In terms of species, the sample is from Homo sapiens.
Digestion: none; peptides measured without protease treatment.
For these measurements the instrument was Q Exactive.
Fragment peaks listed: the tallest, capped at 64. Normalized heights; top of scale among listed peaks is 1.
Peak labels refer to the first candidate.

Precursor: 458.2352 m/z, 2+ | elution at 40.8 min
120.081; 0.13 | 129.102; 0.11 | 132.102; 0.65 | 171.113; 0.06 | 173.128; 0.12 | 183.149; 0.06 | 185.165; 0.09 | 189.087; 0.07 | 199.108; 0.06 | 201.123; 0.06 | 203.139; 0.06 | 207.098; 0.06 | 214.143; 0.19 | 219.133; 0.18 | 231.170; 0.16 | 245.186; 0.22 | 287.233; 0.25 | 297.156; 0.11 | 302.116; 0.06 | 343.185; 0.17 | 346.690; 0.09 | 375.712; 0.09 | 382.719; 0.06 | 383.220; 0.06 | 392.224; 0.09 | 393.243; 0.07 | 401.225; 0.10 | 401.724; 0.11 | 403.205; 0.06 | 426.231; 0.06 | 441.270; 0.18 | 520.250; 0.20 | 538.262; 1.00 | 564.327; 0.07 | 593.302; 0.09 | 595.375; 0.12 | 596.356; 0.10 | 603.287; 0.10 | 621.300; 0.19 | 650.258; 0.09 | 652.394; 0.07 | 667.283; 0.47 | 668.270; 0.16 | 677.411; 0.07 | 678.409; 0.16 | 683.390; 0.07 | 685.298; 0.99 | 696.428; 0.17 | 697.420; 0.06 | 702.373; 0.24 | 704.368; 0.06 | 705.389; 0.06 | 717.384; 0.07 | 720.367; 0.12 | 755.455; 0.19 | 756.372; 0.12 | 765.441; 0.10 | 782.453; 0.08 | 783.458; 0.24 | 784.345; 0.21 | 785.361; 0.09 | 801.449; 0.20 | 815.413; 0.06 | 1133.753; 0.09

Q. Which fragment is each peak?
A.
mz,ion
132.102,y1
171.113,a2
199.108,b2
231.170,y2
302.116,internal PGM[Oxidation]
426.231,precursor-CH4SO^2+
520.250,b6-H2O
538.262,b6
621.300,b7-CH4SO
667.283,b7-H2O
668.270,b7-NH3
685.298,b7
720.367,b8-CH4SO

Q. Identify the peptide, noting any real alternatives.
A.
#1 TPQGPGM[Oxidation]VL (fairly confident)

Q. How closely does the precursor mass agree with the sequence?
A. Calculated m/z 458.2339 implies an error of +2.9 ppm.

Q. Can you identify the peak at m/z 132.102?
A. At m/z 132.102: y1, corresponding to the last residue (L), charge 1+.

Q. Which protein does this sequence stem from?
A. Stomatin-like protein 1 (STOML1, Q9UBI4), residues 98 to 106.

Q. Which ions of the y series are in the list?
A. y1 and y2.